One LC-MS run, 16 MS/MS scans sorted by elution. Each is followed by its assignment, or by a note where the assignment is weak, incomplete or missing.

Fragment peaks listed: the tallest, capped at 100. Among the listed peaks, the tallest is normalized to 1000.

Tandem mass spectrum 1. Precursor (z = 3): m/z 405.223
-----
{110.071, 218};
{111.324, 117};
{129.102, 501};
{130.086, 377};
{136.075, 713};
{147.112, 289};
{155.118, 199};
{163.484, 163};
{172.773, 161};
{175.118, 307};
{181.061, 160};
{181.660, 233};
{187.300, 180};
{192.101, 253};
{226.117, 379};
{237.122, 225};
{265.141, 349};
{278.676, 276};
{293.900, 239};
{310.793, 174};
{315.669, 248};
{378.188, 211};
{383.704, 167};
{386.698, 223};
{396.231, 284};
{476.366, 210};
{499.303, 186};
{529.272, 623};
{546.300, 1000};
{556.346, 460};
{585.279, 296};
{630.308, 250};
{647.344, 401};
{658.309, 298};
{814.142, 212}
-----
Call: RKEDEPQLAK, highly likely, 90%
Modifications: none
Chemical formula: C51H88N16O18
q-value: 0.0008
Precursor neutral mass: 1212.647 Da
Ion assignments: y1-H2O (129.102); y1-NH3 (130.086); y1 (147.112); b4++ (265.141); y5++ (278.676); b6++ (378.188); b3-H2O (396.231); b4 (529.272); y5 (556.346); b5 (658.309)

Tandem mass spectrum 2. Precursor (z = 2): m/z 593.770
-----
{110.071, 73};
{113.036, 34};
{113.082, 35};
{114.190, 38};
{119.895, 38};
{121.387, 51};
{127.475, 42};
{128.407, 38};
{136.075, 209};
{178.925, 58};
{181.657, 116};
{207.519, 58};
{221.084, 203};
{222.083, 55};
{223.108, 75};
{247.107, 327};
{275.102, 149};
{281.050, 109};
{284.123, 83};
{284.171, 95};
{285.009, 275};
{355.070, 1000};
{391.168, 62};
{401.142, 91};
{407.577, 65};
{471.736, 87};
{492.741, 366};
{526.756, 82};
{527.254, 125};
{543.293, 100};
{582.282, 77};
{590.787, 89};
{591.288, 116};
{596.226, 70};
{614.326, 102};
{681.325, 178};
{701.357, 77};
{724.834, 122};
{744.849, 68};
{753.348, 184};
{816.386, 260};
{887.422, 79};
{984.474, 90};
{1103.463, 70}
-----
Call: DSPADSASPSPR, almost certain, 99%
Modifications: none
Chemical formula: C47H75N15O21
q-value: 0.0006
Precursor neutral mass: 1185.525 Da
Ion assignments: int. PAD (284.123); y10++ (492.741); y11-H2O++ (527.254); y5 (543.293); y6 (614.326); y7 (701.357); y8 (816.386); y9 (887.422); y10 (984.474)

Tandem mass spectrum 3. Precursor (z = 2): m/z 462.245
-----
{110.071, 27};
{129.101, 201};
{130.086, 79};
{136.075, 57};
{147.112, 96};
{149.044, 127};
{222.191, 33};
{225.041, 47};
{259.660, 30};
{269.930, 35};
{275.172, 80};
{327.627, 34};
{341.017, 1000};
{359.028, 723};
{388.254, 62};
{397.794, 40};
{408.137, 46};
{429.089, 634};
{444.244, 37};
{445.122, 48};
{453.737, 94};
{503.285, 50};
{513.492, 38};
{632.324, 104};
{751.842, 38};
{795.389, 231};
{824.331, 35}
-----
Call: KYEDLGAK, almost certain, 99%
Modifications: none
Chemical formula: C41H66N10O14
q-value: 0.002
Precursor neutral mass: 922.475 Da
Ion assignments: y1-H2O (129.101); y1-NH3 (130.086); immonium Y (136.075); y1 (147.112); y3 (275.172); y4 (388.254); int. YED (408.137); p-NH3++ (453.737); y5 (503.285); y6 (632.324); y7 (795.389)

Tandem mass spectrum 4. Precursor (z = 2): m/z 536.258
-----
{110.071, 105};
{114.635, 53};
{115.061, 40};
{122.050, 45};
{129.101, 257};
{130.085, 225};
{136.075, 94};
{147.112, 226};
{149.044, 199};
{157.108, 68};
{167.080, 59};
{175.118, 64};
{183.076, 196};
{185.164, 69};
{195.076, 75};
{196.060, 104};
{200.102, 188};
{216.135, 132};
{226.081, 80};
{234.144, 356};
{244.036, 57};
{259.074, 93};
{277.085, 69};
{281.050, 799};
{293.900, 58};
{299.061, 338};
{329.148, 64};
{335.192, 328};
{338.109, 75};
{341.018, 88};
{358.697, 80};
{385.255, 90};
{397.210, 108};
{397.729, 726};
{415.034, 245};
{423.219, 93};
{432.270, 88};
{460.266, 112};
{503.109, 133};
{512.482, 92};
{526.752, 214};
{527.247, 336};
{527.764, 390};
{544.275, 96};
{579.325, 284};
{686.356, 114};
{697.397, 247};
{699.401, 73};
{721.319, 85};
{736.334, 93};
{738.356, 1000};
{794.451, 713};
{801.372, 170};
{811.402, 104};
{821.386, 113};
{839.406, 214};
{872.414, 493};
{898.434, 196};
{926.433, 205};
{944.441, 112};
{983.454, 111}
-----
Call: AQADAAFYSK, almost certain, 99%
Modifications: none
Chemical formula: C48H70N12O16
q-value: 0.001
Precursor neutral mass: 1070.501 Da
Ion assignments: y1-H2O (129.101); y1-NH3 (130.085); immonium Y (136.075); y1 (147.112); b2-NH3 (183.076); b2 (200.102); y2-H2O (216.135); y2 (234.144); y3 (397.210); p-H2O++ (527.247); y4 (544.275); y6 (686.356); y7 (801.372); y8 (872.414); y9-NH3 (983.454)

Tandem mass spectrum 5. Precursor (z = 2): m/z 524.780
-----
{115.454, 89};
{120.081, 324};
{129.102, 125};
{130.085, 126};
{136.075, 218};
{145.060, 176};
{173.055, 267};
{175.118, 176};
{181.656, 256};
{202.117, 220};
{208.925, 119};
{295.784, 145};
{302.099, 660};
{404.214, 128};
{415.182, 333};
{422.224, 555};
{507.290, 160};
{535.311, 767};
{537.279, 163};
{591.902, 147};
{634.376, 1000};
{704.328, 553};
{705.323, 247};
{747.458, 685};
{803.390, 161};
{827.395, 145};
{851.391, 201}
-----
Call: DGELVISSTK, almost certain, 99%
Modifications: none
Chemical formula: C44H77N11O18
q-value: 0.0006
Precursor neutral mass: 1047.545 Da
Ion assignments: y1-H2O (129.102); y1-NH3 (130.085); a2 (145.060); b2 (173.055); b3 (302.099); y4-H2O (404.214); b4 (415.182); y4 (422.224); y5 (535.311); y6 (634.376); y7 (747.458)

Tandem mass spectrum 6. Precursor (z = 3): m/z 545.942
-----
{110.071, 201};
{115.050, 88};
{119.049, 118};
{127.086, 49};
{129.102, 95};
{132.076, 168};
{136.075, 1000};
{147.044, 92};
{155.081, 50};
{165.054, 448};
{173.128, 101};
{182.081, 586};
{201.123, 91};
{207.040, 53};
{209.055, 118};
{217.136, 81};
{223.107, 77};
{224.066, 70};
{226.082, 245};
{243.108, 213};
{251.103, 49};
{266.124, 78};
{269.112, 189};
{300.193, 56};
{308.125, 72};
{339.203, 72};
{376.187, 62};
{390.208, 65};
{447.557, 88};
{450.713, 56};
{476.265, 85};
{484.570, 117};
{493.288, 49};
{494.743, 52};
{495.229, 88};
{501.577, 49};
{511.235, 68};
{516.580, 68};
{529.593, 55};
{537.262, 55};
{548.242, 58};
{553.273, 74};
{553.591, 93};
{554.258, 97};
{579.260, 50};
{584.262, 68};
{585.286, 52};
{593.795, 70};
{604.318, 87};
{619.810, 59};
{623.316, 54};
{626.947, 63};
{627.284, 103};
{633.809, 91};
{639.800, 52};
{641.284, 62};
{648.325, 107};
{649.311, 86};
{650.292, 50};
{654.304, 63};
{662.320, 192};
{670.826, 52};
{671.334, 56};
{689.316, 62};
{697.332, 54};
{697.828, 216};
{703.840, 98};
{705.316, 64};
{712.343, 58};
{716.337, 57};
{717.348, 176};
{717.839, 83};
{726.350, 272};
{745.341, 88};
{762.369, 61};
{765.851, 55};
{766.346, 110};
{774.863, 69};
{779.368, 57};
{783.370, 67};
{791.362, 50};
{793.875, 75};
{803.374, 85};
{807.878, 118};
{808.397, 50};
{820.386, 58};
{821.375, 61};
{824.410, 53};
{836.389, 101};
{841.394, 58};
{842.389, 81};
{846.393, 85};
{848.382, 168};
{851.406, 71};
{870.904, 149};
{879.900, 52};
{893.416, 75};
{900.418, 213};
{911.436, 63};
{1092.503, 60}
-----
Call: IKLDHEPSYYSQR, almost certain, 99%
Modifications: none
Chemical formula: C73H110N20O23
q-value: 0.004
Precursor neutral mass: 1634.804 Da
Ion assignments: immonium H (110.071); immonium Y (136.075); y3 (390.208); y7++ (450.713); y4 (553.273); y10++ (641.284); y11-NH3++ (689.316); y11++ (697.828); y5 (716.337); y6 (803.374); y7 (900.418)

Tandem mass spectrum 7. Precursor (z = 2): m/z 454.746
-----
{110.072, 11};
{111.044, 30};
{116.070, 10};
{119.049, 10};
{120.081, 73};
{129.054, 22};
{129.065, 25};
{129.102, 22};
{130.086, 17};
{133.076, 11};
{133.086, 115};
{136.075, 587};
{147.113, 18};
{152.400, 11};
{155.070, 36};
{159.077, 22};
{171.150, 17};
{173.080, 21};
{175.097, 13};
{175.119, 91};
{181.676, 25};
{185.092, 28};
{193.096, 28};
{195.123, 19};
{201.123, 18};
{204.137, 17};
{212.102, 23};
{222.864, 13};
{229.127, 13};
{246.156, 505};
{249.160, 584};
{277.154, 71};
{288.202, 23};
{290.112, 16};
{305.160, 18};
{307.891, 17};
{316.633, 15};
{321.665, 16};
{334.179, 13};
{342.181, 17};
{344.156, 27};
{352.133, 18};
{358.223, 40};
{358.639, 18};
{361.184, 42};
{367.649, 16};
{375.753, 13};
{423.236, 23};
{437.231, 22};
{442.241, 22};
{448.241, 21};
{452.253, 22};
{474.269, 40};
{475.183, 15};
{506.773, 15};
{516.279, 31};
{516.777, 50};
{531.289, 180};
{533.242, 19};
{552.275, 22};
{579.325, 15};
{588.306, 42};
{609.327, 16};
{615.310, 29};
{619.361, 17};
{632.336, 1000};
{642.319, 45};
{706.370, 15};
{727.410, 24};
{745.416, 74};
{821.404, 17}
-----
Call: YITGLDAR, almost certain, 99%
Modifications: none
Chemical formula: C40H65N11O13
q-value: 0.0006
Precursor neutral mass: 907.477 Da
Ion assignments: immonium Y (136.075); int. TG (159.077); y1 (175.119); y2-NH3 (229.127); y2 (246.156); a2 (249.160); b2 (277.154); y3-NH3 (344.156); y3 (361.184); y4 (474.269); y5 (531.289); y6-NH3 (615.310); y6 (632.336); y7-H2O (727.410); y7 (745.416)

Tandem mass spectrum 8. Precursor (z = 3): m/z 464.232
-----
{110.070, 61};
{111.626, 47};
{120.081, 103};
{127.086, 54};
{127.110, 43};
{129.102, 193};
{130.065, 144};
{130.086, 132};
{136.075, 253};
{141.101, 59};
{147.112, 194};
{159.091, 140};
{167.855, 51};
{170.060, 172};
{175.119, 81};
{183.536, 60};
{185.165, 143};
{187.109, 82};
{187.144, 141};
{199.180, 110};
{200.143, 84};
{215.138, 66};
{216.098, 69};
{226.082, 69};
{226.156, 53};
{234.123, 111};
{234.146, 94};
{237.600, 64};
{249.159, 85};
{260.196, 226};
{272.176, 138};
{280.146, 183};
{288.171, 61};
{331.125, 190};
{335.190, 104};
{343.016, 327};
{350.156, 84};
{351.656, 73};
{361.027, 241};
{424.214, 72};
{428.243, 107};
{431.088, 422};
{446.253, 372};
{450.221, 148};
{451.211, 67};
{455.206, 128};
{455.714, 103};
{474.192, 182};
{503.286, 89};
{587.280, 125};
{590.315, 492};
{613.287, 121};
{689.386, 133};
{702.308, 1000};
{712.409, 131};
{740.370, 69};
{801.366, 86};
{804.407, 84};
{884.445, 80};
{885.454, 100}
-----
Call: SDRDLDVSQDLK, almost certain, 99%
Modifications: none
Chemical formula: C56H95N17O24
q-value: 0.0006
Precursor neutral mass: 1389.674 Da
Ion assignments: y1-H2O (129.102); y1-NH3 (130.086); y1 (147.112); b4++ (237.600); y2 (260.196); int. SQD (331.125); b6++ (351.656); b4 (474.192); y4 (503.286); b5 (587.280); y5 (590.315); y6 (689.386); b6 (702.308); b7 (801.366); y7 (804.407)

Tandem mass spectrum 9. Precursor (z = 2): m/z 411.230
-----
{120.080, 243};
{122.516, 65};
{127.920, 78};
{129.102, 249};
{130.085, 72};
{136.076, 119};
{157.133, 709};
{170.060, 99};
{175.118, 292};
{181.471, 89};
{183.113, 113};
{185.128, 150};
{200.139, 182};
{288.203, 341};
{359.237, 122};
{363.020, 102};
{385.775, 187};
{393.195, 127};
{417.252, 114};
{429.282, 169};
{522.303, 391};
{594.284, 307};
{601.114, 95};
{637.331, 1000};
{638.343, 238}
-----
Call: ALDYAIR, almost certain, 99%
Modifications: none
Chemical formula: C37H60N10O11
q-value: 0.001
Precursor neutral mass: 820.445 Da
Ion assignments: immonium Y (136.076); a2 (157.133); y1 (175.118); b2 (185.128); y2 (288.203); y3 (359.237); y4 (522.303); y5 (637.331)

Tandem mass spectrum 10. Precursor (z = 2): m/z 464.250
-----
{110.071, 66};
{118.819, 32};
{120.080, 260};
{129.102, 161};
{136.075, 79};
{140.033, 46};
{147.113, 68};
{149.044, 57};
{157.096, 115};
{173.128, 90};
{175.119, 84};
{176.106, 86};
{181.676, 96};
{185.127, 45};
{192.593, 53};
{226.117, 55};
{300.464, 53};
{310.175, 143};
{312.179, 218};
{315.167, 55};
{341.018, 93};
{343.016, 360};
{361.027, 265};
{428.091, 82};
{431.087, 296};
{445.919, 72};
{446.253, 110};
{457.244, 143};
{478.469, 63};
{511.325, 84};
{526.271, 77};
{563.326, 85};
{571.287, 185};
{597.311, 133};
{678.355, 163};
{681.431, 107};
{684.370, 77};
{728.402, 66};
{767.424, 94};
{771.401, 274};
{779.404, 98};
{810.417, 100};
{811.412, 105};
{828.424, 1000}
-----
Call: VGSLNFYK, almost certain, 99%
Modifications: none
Chemical formula: C44H66N10O12
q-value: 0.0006
Precursor neutral mass: 926.485 Da
Ion assignments: immonium F (120.080); a2 (129.102); immonium Y (136.075); y1 (147.113); b2 (157.096); b3-H2O (226.117); y2 (310.175); int. SLN (315.167); y3 (457.244); y4 (571.287); y5 (684.370); y6 (771.401); y7-H2O (810.417); y7 (828.424)
Likely interfering peptide: KLAPTIGIAVDHR/3 at m/z 464.28, with y1 (175.119); y2 (312.179); b5 (511.325); y4 (526.271); y5 (597.311); b7 (681.431)

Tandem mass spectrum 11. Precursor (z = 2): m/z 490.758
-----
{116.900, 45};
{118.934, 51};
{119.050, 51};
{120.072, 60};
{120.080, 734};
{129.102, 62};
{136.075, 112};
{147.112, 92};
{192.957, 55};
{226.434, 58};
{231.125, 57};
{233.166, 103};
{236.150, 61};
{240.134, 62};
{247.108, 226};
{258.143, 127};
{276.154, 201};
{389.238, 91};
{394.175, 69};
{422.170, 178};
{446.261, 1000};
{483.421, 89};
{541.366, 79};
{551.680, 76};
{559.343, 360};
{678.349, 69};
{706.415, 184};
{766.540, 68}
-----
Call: (-17.03)-QYFLGLEK, almost certain, 99%
Modifications: cyclisation to pyroglutamate on the N-terminus
Chemical formula: C48H69N9O13
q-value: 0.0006
Precursor neutral mass: 979.501 Da
Ion assignments: immonium F (120.080); y1-H2O (129.102); immonium Y (136.075); y1 (147.112); a2 (247.108); y2-H2O (258.143); y2 (276.154); y3 (389.238); a3 (394.175); b3 (422.170); y4 (446.261); y5 (559.343); y6 (706.415)

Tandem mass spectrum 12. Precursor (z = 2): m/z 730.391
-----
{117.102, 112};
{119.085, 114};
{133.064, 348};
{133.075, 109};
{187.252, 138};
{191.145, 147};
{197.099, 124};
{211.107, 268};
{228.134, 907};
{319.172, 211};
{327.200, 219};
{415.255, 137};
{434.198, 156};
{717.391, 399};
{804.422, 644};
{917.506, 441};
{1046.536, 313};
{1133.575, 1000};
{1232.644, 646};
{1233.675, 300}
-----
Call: VQVSELSGLLDGSR, almost certain, 99%
Modifications: none
Chemical formula: C61H106N18O23
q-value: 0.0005
Precursor neutral mass: 1458.767 Da
Ion assignments: b2-NH3 (211.107); b2 (228.134); y3 (319.172); b3 (327.200); y4 (434.198); y7 (717.391); y8 (804.422); y9 (917.506); y10 (1046.536); y11 (1133.575); y12 (1232.644)

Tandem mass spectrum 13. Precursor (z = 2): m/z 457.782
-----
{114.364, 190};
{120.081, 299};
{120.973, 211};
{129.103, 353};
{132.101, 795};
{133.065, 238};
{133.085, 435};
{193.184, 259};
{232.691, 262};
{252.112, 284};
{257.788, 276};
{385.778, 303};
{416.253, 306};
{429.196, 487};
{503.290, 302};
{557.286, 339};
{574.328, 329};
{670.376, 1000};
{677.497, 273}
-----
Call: DAIEKLLI, highly likely, 95%
Modifications: none
Chemical formula: C42H75N9O13
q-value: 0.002
Precursor neutral mass: 913.549 Da
Ion assignments: y1 (132.101); b4 (429.196); b5 (557.286); b6 (670.376)

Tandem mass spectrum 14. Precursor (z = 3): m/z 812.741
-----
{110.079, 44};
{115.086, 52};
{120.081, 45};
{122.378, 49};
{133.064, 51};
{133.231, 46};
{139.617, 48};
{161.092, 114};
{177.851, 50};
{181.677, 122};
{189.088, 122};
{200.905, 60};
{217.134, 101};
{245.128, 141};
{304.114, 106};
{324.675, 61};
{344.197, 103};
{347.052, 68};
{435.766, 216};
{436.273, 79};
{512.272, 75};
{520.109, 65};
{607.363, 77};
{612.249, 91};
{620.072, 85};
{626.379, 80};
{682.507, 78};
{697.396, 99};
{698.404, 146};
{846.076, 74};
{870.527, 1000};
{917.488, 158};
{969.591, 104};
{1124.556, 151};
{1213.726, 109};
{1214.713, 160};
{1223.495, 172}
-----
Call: TSDADNPADHQAPFVPSVEVLVK, about even, 60%; else another sequence or form, about even, 40%
Precursor neutral mass: 2435.201 Da
Ion assignments: immonium F (120.081); a2 (161.092); b2 (189.088); int. PF-CO (217.134); int. PF (245.128); b3 (304.114); int. PFV (344.197); y8++ (435.766); int. PSVEV (512.272); y11++ (607.363); b12++ (612.249); y13-NH3++ (698.404); y8 (870.527); y9 (969.591); y21++ (1124.556); y11 (1213.726); b12 (1223.495)

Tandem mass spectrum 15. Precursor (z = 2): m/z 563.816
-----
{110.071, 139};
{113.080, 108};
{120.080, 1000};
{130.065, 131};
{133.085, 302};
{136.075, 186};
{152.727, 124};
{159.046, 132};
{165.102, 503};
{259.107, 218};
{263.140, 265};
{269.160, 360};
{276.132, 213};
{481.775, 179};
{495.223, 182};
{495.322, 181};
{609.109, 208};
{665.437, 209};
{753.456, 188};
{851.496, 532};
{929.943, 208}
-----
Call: FQGEAVLLHL, highly likely, 90%
Modifications: none
Chemical formula: C53H83N13O14
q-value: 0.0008
Precursor neutral mass: 1125.617 Da
Ion assignments: immonium H (110.071); immonium F (120.080); b2-NH3 (259.107); y2 (269.160); b2 (276.132); y9-NH3++ (481.775); y4 (495.322); y6 (665.437); y8 (851.496)

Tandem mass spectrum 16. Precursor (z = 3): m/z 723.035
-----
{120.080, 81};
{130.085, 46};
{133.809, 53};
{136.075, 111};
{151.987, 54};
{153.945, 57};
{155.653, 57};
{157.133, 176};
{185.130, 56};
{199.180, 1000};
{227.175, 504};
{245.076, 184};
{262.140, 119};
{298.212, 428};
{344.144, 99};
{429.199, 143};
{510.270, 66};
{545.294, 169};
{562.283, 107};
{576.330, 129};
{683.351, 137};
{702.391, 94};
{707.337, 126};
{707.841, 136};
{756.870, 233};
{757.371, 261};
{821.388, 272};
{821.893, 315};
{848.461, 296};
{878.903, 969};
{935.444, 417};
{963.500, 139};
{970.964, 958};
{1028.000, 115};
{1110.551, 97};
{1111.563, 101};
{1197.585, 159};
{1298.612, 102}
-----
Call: LIAIDEVDTSFDFRPSVDK, almost certain, 99%
Modifications: none
Chemical formula: C97H151N23O33
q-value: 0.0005
Precursor neutral mass: 2166.083 Da
Ion assignments: immonium F (120.080); y1-NH3 (130.085); int. IA-CO (157.133); int. IA (185.130); a2 (199.180); b2 (227.175); int. DE (245.076); y2 (262.140); b3 (298.212); int. DEV (344.144); int. AIDE (429.199); y5 (545.294); y12++ (707.337); y12++ M+1 (707.841); y13++ (756.870); y13++ M+1 (757.371); y14++ (821.388); y14++ M+1 (821.893); y7 (848.461); y15++ (878.903); y16++ (935.444); y17++ (970.964); y9 (1110.551); y9 M+1 (1111.563); y10 (1197.585)

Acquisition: The sample was taken from Arabidopsis thaliana. The study asks whether the stress granule protein TSN acts as a scaffold for stress granule composition in Arabidopsis. GFP-RBP47 protein complexes were immunoprecipitated from leaves of wild-type and tsn1 tsn2 double knockout plants under normal (23°C) or heat stress (39°C, 60 min) conditions. Free-GFP plants were the control, with two biological replicates. Leaf extracts immunoprecipitated with anti-GFP magnetic beads (µMACS), on-bead trypsin digestion, stage-tip desalting; nanoLC C18 (Waters BEH, 25 cm) on Orbitrap Eclipse, DDA HCD, label-free iBAQ quantification in MaxQuant. The sample was digested using trypsin.